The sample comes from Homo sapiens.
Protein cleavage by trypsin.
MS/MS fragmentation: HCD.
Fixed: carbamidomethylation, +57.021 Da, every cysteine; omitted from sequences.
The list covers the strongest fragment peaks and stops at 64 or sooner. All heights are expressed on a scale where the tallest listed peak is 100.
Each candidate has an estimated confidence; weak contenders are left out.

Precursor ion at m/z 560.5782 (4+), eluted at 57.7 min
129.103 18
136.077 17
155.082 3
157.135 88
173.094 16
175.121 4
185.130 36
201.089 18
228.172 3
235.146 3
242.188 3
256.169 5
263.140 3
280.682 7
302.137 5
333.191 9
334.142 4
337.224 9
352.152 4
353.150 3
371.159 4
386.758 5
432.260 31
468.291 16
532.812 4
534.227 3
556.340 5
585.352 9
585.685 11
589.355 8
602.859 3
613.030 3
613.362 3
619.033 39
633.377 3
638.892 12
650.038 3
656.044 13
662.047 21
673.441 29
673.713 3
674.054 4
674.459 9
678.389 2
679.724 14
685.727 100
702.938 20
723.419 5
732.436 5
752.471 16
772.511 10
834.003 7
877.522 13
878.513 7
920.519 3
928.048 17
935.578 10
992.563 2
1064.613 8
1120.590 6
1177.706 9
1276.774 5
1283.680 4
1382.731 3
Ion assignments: y1 +R (175.12) | y3 +SA (333.19) | y4 +V (432.26) | y5++ +K (280.68) | y6 +I (673.44) | y6++ (337.22) | y7 +V (772.51) | y7++ (386.76) | y8 +Y (935.58) | y8++ (468.29) | y9 +E (1064.61) | y9++ (532.81) | y10 +L (1177.71) | y10++ (589.36) | y11 +V (1276.77) | y11++ (638.89) | y12++ +K (702.94) | y13++ +V (752.47) | y14++ +Y (834.00) | y14+++ (556.34) | y15++ +S (877.52) | y15+++ (585.35) | y16++ +T (928.05) | y16+++ (619.03) | y17++ +E (992.56) | y17+++ (662.05) | y18+++ +A (685.73) | y19+++ +L (723.42) | b2 +AL (185.13) | b3 +A (256.17) | a2 (157.14) | a3 (228.17) | AE-CO internal (173.09) | AE internal (201.09) | YV-CO internal (235.15) | IK internal (242.19) | YV internal (263.14) | AET internal (302.14) | TSY-H2O internal (334.14) | TSY internal (352.15) | imm. Y (136.08) | y15+++ 13C (585.69)
ID: ALAETSYVKVLEYVIKVSAR
Posterior probability: 0.99
Close rivals: nothing close
Modifications: none
Elemental formula: C103H171N25O30
Source protein: Melanoma-associated antigen 1 (MAGEA1, P43355)
Taxon: Homo sapiens
Precursor neutral mass: 2238.284 Da